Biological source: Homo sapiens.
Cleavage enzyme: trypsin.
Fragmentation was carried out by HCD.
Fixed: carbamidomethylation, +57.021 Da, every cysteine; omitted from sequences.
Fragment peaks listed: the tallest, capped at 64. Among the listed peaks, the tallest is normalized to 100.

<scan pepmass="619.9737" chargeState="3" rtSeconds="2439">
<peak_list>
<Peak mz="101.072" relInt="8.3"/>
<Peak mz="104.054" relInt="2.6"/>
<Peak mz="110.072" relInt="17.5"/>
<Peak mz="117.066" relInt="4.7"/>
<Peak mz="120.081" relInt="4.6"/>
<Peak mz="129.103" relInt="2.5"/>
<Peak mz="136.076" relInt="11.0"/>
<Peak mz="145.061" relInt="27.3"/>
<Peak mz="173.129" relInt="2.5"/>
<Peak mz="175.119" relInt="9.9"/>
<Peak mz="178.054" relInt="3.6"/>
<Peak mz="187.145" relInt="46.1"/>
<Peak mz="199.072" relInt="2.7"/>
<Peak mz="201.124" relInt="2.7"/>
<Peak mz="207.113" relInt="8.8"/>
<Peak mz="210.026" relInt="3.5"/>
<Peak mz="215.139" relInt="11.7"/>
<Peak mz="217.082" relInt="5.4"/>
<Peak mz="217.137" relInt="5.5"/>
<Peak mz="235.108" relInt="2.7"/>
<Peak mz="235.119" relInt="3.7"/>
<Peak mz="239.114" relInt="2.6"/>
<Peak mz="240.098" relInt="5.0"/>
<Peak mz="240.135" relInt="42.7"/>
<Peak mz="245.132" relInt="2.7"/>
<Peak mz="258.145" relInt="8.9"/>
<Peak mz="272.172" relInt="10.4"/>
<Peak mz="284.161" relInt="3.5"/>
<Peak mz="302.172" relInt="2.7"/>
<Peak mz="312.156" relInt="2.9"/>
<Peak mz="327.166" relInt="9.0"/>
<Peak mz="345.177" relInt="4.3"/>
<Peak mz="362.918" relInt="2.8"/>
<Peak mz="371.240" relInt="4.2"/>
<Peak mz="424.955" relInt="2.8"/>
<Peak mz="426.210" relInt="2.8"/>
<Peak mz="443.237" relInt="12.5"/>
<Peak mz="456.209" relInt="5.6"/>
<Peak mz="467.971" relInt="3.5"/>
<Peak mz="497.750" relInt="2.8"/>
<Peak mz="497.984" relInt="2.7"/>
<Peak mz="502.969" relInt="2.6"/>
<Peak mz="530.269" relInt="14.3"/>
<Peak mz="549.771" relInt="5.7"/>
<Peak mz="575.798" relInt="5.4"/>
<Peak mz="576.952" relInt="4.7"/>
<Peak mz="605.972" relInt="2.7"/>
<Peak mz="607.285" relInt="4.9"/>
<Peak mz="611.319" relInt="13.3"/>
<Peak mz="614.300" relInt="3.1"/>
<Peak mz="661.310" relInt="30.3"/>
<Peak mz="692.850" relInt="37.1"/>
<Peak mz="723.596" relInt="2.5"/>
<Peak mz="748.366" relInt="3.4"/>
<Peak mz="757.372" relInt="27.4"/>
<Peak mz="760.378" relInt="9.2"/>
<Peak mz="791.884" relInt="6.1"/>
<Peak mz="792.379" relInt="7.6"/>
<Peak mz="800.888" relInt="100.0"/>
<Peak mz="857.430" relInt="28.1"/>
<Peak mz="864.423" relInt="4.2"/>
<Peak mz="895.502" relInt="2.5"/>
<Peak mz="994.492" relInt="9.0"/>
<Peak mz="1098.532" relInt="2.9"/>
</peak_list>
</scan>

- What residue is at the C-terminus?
  That is arginine (R).

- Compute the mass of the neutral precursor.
  1856.899 Da. Working: subtract the proton mass 1.00728 from the m/z, then multiply by 3.

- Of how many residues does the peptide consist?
  The peptide has 16 residues.

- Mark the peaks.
  y1 at 175.119; y4 at 443.237; y5 at 530.269; y6 at 661.310; y7 at 760.378; y9 at 994.492; y9++ at 497.750; y10++ at 575.798; y11++ at 611.319; y12++ at 692.850; y13++ at 757.372; y14++ at 800.888; y15++ at 857.430; b1 at 145.061; b2 at 258.145; b3 at 345.177; b7 at 864.423; b9 at 1098.532; b9++ at 549.771; y4-NH3 at 426.210; y14-H2O++ at 791.884; y14-NH3++ at 792.379; b2-H2O at 240.135; b3-H2O at 327.166; b4-H2O at 456.209; a1 at 117.066; parent-NH3+++ at 614.300; internal-LS-CO at 173.129; internal-SE-H2O at 199.072; internal-LS at 201.124; internal-YA-CO at 207.113; internal-SE at 217.082; internal-YA at 235.108; internal-PH at 235.119; immonium M at 104.054; immonium H at 110.072; immonium Y at 136.076

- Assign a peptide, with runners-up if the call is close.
  (carb)-TLSEYARPHVMSPGNR (confidence 99%)

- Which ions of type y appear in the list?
  y1, y4, y5, y6, y7, y9, y10, y11, y12, y13, y14 and y15.

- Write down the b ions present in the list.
  b1, b2, b3, b7 and b9.